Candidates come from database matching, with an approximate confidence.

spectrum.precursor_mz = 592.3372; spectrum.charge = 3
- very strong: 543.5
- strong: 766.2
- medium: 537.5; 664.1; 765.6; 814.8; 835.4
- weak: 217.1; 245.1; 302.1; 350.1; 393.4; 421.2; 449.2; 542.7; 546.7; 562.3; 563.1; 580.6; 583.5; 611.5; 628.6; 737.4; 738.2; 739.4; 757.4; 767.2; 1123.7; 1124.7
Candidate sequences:
  FPGFAK(+4.03)PGTEQYLLAK(+4.03) [near certain]
PTMs: a SILAC label on K6 and a SILAC label on K16 | Elemental formula: C85H119[2H]8N19O22 | Matched intensity: 80% | Bonds covered: 6 of 15 | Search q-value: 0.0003 | Source protein: Sorting nexin-9 (SNX9, Q9Y5X1) | Location: 208-223
Explained peaks: a2+ = 217.1; b2+ = 245.1; b3+ = 302.1; b4+ = 449.2; y15+++ = 543.5; y10++ = 562.3; y11++ = 628.6; y12++ or b12++ = 664.1; y13++ = 737.4; y14++ = 766.2; y15++ = 814.8; y10+ = 1123.7; y10+ iso1 = 1124.7

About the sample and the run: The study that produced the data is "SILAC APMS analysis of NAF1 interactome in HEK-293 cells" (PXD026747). The sample comes from Homo sapiens. Sample conditions: strain: Flp-In T-REx 293; material: cells; time: 3 h induction. The protease used was trypsin. Instrument used: LTQ Orbitrap Elite. Fragments were measured at unit resolution, so match them within 0.5 m/z.